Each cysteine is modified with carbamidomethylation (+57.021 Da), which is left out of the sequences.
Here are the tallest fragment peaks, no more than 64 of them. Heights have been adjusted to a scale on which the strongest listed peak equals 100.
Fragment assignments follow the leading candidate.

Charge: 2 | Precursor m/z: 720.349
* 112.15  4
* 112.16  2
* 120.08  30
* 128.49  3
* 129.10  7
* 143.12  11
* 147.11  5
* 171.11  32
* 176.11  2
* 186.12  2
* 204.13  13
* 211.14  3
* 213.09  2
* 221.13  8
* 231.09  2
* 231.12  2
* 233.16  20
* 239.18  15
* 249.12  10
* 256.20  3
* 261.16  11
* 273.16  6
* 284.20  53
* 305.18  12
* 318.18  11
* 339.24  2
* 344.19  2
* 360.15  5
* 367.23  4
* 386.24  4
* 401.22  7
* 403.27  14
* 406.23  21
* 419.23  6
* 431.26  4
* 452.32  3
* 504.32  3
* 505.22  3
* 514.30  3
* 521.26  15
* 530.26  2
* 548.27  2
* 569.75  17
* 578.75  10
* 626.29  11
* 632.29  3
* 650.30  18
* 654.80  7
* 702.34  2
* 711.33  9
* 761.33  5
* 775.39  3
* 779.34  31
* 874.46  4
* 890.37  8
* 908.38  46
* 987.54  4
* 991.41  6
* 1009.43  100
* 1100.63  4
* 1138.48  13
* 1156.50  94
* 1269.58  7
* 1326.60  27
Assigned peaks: y1 +K at 147.11; y2 +G at 204.13; y3 +T at 305.18; y4 +T at 406.23; y5 +D at 521.26; y6 +E at 650.30; y7 +E at 779.34; y8 +E at 908.38; y9 +T at 1009.43; y9++ at 505.22; y10 +F at 1156.50; y10++ at 578.75; y11 +I at 1269.58; y12 +G at 1326.60; b2 +IG at 171.11; b3 +I at 284.20; b4 +F at 431.26; y1-H2O at 129.10; y2-H2O at 186.12; y6-H2O at 632.29; y7-H2O at 761.33; y8-H2O at 890.37; y9-H2O at 991.41; y10-H2O at 1138.48; y10-H2O++ at 569.75; y11-H2O++ at 626.29; y12-H2O++ at 654.80; b5-H2O at 514.30; a2 at 143.12; a3 at 256.20; a4 at 403.27; int FT-CO at 221.13; int IF-CO at 233.16; int FT at 249.12; int IF at 261.16; int GIF at 318.18; int GIFT at 419.23; imm(F) at 120.08
Candidate peptides:
  IGIFTEEEDTTGK [99%]
Calculated mass: 1438.6828 Da
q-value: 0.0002
From protein: Calcium-transporting ATPase (PSYICH_LOCUS15424, A0A9P0DBF1)
Position in protein: 638-650
Organism: Psylliodes chrysocephalus
Precursor neutral mass: 1438.683 Da
Probable second peptide in the scan: KPLIIVGAETLER (2+), giving b3 at 339.24; b4 at 452.32; y7 at 775.39; y8 at 874.46; y9 at 987.54; y10 at 1100.63

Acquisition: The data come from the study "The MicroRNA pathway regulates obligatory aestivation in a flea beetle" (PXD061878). The sample analysed here came from Psylliodes chrysocephalus. Digestion protease: trypsin. The measurements used Q Exactive as the mass spectrometer and HCD for fragmentation.